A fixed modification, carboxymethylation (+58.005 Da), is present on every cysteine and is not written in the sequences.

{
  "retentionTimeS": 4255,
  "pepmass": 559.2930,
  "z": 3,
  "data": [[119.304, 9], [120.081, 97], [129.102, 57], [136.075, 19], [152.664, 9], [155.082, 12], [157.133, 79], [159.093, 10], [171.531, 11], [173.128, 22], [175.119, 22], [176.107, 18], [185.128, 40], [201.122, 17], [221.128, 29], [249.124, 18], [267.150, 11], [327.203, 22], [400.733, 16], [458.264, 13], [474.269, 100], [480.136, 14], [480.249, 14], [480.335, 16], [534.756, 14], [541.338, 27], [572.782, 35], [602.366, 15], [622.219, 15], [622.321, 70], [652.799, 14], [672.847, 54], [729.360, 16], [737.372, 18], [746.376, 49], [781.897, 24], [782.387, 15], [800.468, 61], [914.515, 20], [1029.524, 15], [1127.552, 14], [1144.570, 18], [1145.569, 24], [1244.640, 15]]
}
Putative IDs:
* LAFTVDDNPTKPTTR - 99%
Modified residues: none | Molecular formula: C73H118N20O25 | Theoretical neutral mass: 1674.8577 Da | Mass error: -0.3 ppm | Backbone bonds with an ion: 11 of 14 | From protein: WW domain-containing oxidoreductase (WWOX, Q9NZC7) | Protein's organism: Homo sapiens | Stretches of unproven order: P9-T10, P12-T14
Peak identities:
Imm-F	120.081
a(2)	157.133
TV-CO internal	173.128
y(1)	175.119
b(2)	185.128
TV internal	201.122
FT-CO internal	221.128
FT internal	249.124
PTK internal	327.203
y(7)^2+	400.733
y(4)	474.269
y(10)^2+	572.782
y(5)	602.366
y(11)^2+	622.321
y(12)^2+	672.847
y(13)-H2O^2+	737.372
y(13)^2+	746.376
y(14)^2+	781.897
y(7)	800.468
y(8)	914.515
y(9)	1029.524
y(10)-NH3	1127.552
y(10)	1144.570
y(10) M+1	1145.569

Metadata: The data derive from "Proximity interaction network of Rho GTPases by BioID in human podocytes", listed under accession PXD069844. The material is from Homo sapiens. BioID proximity labelling in immortalized human podocytes with BirA-tagged RhoA, Rac1 and Cdc42 baits. Baits cover wild-type, nucleotide-free and constitutively active forms to map interactors of each nucleotide state. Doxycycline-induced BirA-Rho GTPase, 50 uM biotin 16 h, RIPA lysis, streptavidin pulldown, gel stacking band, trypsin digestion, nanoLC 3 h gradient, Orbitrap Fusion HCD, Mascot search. Experimental condition: material: immortalized podocytes, streptavidin pulldown. The peptides come from proteins digested with trypsin. MS instrument: Orbitrap Fusion.